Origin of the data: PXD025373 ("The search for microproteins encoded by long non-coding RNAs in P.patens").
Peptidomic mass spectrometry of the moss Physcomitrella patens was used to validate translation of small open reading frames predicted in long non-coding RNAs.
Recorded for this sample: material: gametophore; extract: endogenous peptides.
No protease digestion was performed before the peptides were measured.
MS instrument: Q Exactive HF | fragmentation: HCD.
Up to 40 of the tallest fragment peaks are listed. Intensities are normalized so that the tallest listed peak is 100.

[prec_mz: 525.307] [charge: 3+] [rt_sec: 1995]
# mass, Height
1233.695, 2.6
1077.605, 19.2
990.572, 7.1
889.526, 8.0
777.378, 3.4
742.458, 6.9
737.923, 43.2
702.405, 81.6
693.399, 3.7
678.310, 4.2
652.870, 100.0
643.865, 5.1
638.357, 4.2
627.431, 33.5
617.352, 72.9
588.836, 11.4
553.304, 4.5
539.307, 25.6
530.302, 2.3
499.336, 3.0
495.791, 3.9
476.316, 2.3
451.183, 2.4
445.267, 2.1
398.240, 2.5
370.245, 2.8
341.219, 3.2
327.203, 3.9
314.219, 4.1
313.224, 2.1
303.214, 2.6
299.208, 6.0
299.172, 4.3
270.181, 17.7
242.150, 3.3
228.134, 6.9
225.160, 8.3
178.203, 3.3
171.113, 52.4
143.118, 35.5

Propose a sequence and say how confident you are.
VAVAGVSTFDPVKRK
Estimated probability: 0.99
Runners-up: none found

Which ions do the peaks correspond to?
303.214 -> y2, 627.431 -> y5, 314.219 -> y5²⁺, 742.458 -> y6, 889.526 -> y7, 445.267 -> y7²⁺, 990.572 -> y8, 495.791 -> y8²⁺, 1077.605 -> y9, 539.307 -> y9²⁺, 588.836 -> y10²⁺, 1233.695 -> y11, 617.352 -> y11²⁺, 652.870 -> y12²⁺, 702.405 -> y13²⁺, 737.923 -> y14²⁺, 171.113 -> b2, 270.181 -> b3, 341.219 -> b4, 398.240 -> b5, 530.302 -> y9-H2O²⁺, 643.865 -> y12-H2O²⁺, 693.399 -> y13-H2O²⁺, 143.118 -> a2, 313.224 -> a4, 370.245 -> a5, 228.134 -> internal VAG, 242.150 -> internal AVA, 299.172 -> internal AVAG, 327.203 -> internal VAGV, 451.183 -> internal STFD